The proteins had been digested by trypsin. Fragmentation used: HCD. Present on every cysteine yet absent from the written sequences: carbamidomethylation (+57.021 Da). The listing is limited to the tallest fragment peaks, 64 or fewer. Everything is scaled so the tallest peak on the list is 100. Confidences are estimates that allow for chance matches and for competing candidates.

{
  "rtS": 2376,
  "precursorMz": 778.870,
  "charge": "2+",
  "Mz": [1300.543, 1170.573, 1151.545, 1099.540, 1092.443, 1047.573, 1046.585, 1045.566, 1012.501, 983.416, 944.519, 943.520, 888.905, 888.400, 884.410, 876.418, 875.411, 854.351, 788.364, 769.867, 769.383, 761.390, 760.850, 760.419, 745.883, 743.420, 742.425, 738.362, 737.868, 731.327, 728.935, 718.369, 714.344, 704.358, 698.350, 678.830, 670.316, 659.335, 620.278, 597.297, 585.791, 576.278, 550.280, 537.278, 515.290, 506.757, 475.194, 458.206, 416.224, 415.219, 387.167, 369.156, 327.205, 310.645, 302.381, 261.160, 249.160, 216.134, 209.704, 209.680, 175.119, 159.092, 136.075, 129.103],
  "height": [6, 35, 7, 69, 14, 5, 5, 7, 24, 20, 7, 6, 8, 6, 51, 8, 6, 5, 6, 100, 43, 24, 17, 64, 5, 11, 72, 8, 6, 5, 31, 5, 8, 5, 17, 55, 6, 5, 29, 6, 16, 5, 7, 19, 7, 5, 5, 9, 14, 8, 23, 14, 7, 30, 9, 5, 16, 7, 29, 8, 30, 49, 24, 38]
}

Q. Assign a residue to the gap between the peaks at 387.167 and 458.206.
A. The step is 71.039; alanine (A) has residue mass 71.037 and matches it.

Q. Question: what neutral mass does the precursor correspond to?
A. It is 1555.725 Da, since (m/z − 1.00728) × 2 gives that value.

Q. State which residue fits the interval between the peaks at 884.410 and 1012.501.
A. A gap of 128.091 fits lysine (K), residue mass 128.095.

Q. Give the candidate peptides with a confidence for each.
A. {"EAWASKDATYTSAR": 0.99}

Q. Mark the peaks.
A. 175.119 y1 | 597.297 y5 | 698.350 y6 | 769.383 y7 | 884.410 y8 | 1012.501 y9 | 506.757 y9 2+ | 1099.540 y10 | 1170.573 y11 | 585.791 y11 2+ | 678.830 y12 2+ | 714.344 y13 2+ | 387.167 b3 | 458.206 b4 | 788.364 b7 | 416.224 y4-H2O | 670.316 y12-NH3 2+ | 369.156 b3-H2O | 769.867 precursor-H2O 2+ | 216.134 int SK | 136.075 immonium Y | 159.092 immonium W

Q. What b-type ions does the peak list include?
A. b3, b4 and b7.

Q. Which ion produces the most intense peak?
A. m/z 769.867 is due to precursor-H2O 2+, that is, the whole peptide after loss of water.

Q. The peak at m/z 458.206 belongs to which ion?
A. The ion at m/z 458.206 is b4, corresponding to the first 4 residues (EAWA), charge 1+.

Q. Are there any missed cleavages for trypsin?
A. Uncut after K6; total 1.